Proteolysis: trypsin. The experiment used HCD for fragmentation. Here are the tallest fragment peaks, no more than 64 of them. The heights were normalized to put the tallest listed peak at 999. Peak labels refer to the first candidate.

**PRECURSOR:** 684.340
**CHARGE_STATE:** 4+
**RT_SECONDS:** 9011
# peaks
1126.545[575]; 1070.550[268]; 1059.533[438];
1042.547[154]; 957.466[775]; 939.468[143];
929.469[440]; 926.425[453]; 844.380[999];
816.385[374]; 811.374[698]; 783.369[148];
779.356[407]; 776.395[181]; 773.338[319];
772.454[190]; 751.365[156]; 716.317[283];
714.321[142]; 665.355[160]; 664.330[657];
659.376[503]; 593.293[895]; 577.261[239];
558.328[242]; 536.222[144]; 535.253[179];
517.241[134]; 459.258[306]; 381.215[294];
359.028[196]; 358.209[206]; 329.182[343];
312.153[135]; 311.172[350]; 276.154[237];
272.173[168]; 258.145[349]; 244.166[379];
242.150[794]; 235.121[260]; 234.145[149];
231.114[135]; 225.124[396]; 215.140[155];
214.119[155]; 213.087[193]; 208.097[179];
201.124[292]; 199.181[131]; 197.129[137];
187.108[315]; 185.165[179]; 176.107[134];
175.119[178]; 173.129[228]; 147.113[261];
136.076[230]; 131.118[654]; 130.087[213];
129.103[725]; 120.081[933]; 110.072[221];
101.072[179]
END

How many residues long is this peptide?
Residue count: 23.

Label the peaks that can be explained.
- immonium H, 110.072
- immonium F, 120.081
- y(1)-H2O, 129.103
- y(1)-NH3, 130.087
- y(1), 147.113
- a(2), 187.108
- GAL internal, 242.150
- y(2)-H2O, 258.145
- y(2), 276.154
- y(8)-NH3 2+, 535.253
- PHWD internal, 536.222
- y(4), 577.261
- y(14) 3+, 593.293
- y(5), 714.321
- b(6), 716.317
- b(14) 2+, 751.365
- b(7), 773.338
- y(12) 2+, 783.369
- y(6), 811.374
- b(15)-NH3 2+, 816.385
- b(8), 844.380
- a(9), 929.469
- y(7), 939.468
- b(9), 957.466
- a(10), 1042.547
- b(10), 1070.550

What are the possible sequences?
DVERTDGALLVNAM[Oxidation]FFKPHWDEK (very high)

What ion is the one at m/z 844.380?
m/z 844.380 is labelled b(8), which refers to the first 8 residues (DVERTDGA), charge 1+.

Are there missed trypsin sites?
1 found, after R4.

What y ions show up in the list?
y1, y2, y4, y5, y6, y7, y12 and y14.

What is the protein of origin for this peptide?
Serpin H1 (SERPINH1, P50454), residues 191 to 213.